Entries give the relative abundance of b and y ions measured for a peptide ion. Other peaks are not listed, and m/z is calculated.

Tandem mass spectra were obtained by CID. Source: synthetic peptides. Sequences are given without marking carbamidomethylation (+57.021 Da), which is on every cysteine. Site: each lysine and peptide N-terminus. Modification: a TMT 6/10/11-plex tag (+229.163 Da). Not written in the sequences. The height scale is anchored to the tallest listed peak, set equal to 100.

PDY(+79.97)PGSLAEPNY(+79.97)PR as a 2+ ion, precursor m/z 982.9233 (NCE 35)
  442.25	38 b2
  515.20	5 y3
  629.24	3 y4
  685.28	24 b3
  726.30	100 y5
  762.30	2 y12(2+)
  782.33	1 b4
  819.82	3 y13(2+)
  839.35	6 b5
  855.34	6 y6
  926.39	23 b6
  1039.47	9 b7
  1110.51	27 b8
  1126.49	5 y9
  1183.51	12 y10
  1239.55	68 b9
  1280.57	22 y11
  1336.60	1 b10
  1450.65	3 b11
  1523.60	7 y12
  1693.67	6 b12
  1790.73	2 b13

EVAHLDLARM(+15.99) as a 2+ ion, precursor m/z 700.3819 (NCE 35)
  359.21	17 b1
  390.23	2 b5(2+)
  393.19	1 y3
  447.75	9 b6(2+)
  458.28	15 b2
  504.29	8 b7(2+)
  506.28	53 y4
  529.32	13 b3
  539.81	7 b8(2+)
  617.86	60 b9(2+)
  621.30	8 y5
  666.38	15 b4
  734.39	5 y6
  779.46	9 b5
  871.45	9 y7
  894.49	100 b6
  942.48	10 y8
  1007.57	4 b7
  1041.55	11 y9
  1078.61	4 b8

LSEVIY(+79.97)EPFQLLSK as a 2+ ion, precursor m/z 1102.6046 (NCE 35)
  343.25	7 b1
  376.28	16 y1
  430.29	5 b2
  463.31	13 y2
  531.33	6 y7(2+)
  559.33	35 b3
  576.39	9 y3
  658.40	31 b4
  689.48	11 y4
  771.48	28 b5
  817.53	10 y5
  964.60	4 y6
  1014.51	23 b6
  1061.66	100 y7
  1143.55	40 b7
  1190.70	17 y8
  1240.61	2 b8
  1387.67	8 b9
  1433.73	23 y9
  1515.73	7 b10
  1546.81	24 y10
  1628.82	8 b11
  1645.88	14 y11
  1741.90	8 b12
  1774.92	2 y12
  1828.93	4 b13
  1861.95	7 y13

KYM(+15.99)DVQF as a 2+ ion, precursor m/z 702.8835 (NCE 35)
  294.14	4 y2
  393.21	1 y3
  506.78	100 b4(2+)
  508.24	10 y4
  556.31	42 b5(2+)
  587.43	9 b1
  620.34	73 b6(2+)
  655.28	3 y5
  750.49	3 b2
  818.34	2 y6
  897.53	1 b3
  1012.55	6 b4
  1111.62	11 b5

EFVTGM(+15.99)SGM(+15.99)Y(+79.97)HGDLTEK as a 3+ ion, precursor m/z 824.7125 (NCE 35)
  359.21	5 b1
  360.23	1 y4(2+)
  376.28	14 y1
  446.25	1 y6(2+)
  505.32	10 y2
  506.28	9 b2
  514.78	10 y7(2+)
  605.35	8 b3
  606.37	18 y3
  636.30	4 y8(2+)
  706.40	10 b4
  709.81	2 y9(2+)
  719.45	24 y4
  738.33	7 y10(2+)
  763.42	5 b5
  781.84	100 y11(2+)
  791.32	60 b11(2+)
  834.48	8 y5
  855.36	1 y12(2+)
  877.34	22 b13(2+)
  883.87	4 y13(2+)
  891.50	23 y6
  910.45	4 b6
  933.89	8 b14(2+)
  934.39	9 y14(2+)
  983.93	2 y15(2+)
  984.41	7 b15(2+)
  997.49	3 b7
  1028.56	5 y7
  1048.93	6 b16(2+)
  1054.51	2 b8
  1057.46	5 y16(2+)
  1201.54	3 b9
  1271.59	1 y8
  1418.62	1 y9
  1444.57	2 b10

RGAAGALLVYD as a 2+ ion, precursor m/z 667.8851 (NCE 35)
  297.11	8 y2
  357.22	2 b6(2+)
  386.27	1 b1
  413.76	23 b7(2+)
  470.30	57 b8(2+)
  509.26	1 y4
  514.33	1 b3
  519.83	100 b9(2+)
  585.37	3 b4
  601.37	34 b10(2+)
  622.34	2 y5
  642.39	2 b5
  713.43	5 b6
  826.51	15 b7
  939.59	24 b8
  1038.66	22 b9

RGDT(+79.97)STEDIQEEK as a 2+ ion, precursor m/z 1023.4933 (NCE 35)
  376.28	26 y1
  386.27	14 b1
  443.29	5 b2
  505.32	15 y2
  558.32	53 b3
  560.29	4 y7(2+)
  586.25	7 b8(2+)
  634.36	6 y3
  642.79	11 b9(2+)
  654.33	5 y9(2+)
  739.33	8 b4
  762.42	17 y4
  771.34	5 b11(2+)
  802.35	2 y11(2+)
  826.37	5 b5
  830.86	3 y12(2+)
  835.86	2 b12(2+)
  875.50	100 y5
  927.41	7 b6
  990.53	50 y6
  1056.46	10 b7
  1119.57	10 y7
  1171.48	36 b8
  1220.62	14 y8
  1284.57	3 b9
  1307.65	35 y9
  1412.63	5 b10
  1488.67	32 y10
  1541.67	11 b11
  1603.69	3 y11
  1660.72	5 y12
  1670.71	10 b12

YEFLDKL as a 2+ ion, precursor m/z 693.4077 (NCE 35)
  393.23	10 b1
  489.36	100 y2
  522.28	26 b2
  604.39	11 y3
  627.86	32 b6(2+)
  669.34	12 b3
  717.47	9 y4
  782.43	9 b4
  864.54	22 y5
  897.46	91 b5
  993.58	14 y6

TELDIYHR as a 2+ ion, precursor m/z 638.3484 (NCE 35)
  312.18	2 y2
  331.22	3 b1
  408.72	2 y6(2+)
  460.26	11 b2
  473.24	3 y7(2+)
  475.24	4 y3
  551.29	8 b7(2+)
  573.34	12 b3
  588.33	94 y4
  688.37	100 b4
  703.35	4 y5
  801.46	12 b5
  816.44	9 y6
  945.48	5 y7
  964.52	19 b6
  1101.58	17 b7